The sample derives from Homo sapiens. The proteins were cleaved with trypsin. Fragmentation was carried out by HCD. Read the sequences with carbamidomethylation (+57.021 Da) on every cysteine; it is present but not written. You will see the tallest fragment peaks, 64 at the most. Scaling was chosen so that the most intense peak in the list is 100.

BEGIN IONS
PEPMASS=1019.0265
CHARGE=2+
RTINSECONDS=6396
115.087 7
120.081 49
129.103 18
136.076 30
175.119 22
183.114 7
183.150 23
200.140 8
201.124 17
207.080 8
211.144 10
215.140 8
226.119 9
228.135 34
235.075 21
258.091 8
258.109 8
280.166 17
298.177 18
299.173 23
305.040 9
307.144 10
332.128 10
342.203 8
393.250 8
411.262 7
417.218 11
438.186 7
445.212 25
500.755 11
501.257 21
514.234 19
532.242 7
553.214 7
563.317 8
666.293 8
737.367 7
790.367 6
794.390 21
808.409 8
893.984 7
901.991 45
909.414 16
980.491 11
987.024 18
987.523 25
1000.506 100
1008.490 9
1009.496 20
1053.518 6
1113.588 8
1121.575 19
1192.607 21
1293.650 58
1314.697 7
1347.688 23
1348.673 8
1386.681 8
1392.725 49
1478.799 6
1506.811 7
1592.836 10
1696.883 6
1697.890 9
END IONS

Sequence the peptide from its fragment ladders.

Precursor: m/z 1019.0265; charge: 2+; neutral mass: 2036.038 Da.

y series, C-terminal residue first, counted from water plus a proton (19.018):
y2 307.144: +288.126 = perhaps C(+57.02) + K (order unknown)
y3 438.186: +131.042 = M
y4 553.214: +115.028 = D
y5 666.293: +113.079 = L/I
y6 794.390: +128.097 = K
y7 909.414: +115.024 = D
y8 1008.490: +99.076 = V
y9 1121.575: +113.085 = L/I
y10 1192.607: +71.032 = A
y11 1293.650: +101.043 = T
y12 1392.725: +99.075 = V
y14 1592.836: +200.111 = perhaps L/I + S, or T + V (order unknown)
Gap between the last y ion and the whole peptide (MH+): 444.21 = an open gap

b ladder, starting at 1.007 for a proton, read from the N-terminus:
b2 235.075: +234.068 = perhaps M(+15.99) + S (order unknown)
b3 332.128: +97.053 = P
b4 445.212: +113.084 = L/I
b5 532.242: +87.030 = S

From b 532.242, y 1392.725 and the neutral mass: 113.09 = L/I

These singly charged ions give only part of the sequence: [gap 234.068]PLSLVTALVDKLDM[gap 288.126]. L stands for leucine or isoleucine, which have the same mass.

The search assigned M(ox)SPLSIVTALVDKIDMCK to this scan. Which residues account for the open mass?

234.068 = M(ox)S (calculated 234.067)
288.126 = C(cam)K (calculated 288.126)
The whole peptide comes to 2036.036 Da, against 2036.038 measured.

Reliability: near certain
Peak identities:
m/z 1293.650: y11
m/z 1392.725: y12
m/z 901.991: y16++
m/z 987.523: parent-CH4SO++ iso1
m/z 445.212: b4
m/z 235.075: b2
m/z 794.390: y6
m/z 1192.607: y10
m/z 514.234: b5-H2O
m/z 1121.575: y9
m/z 129.103: y1-H2O
m/z 987.024: parent-CH4SO++
m/z 298.177: internal SPL
m/z 280.166: internal SPL-H2O
m/z 909.414: y7
m/z 417.218: a4
m/z 1592.836: y14
m/z 307.144: y2
m/z 332.128: b3
m/z 1008.490: y8
m/z 666.293: y5
m/z 207.080: a2
m/z 411.262: internal PLSI
m/z 553.214: y4
m/z 438.186: y3
m/z 532.242: b5